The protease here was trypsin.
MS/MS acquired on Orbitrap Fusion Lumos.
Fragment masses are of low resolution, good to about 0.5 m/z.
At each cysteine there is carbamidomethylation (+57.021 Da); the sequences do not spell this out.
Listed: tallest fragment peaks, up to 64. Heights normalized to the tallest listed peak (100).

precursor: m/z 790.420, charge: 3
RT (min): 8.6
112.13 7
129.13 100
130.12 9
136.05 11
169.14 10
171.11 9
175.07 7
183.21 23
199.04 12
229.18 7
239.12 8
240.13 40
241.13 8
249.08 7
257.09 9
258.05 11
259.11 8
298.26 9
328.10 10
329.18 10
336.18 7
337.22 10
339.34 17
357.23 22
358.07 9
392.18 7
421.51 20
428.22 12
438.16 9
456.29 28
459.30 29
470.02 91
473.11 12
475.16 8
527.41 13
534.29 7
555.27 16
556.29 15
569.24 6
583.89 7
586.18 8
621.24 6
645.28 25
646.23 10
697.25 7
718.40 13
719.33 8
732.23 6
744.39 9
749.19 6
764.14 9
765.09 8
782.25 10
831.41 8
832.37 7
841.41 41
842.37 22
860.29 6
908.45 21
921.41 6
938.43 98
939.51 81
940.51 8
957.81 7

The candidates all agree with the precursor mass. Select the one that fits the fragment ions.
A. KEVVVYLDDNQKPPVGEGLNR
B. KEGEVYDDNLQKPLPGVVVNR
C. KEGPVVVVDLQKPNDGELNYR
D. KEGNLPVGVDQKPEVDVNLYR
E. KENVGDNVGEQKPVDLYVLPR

Answer: A
Series b and y, matched ions: 19 for A, 6 for B, 5 for C, 5 for D and 7 for E.

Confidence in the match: confident
Fragment matches:
y1 175.07
y4 459.30
y6 645.28
y7 744.39
y8 841.41
y9 938.43
y9^2 470.02
y10^2 534.29
y16^2 908.45
b2 258.05
b3 357.23
b4 456.29
b5 555.27
b6 718.40
b7 831.41
y9-NH3 921.41
b2-H2O 240.13
b4-H2O 438.16
a3 329.18
a4 428.22
imm. Y 136.05
y6 iso1 646.23
y8 iso1 842.37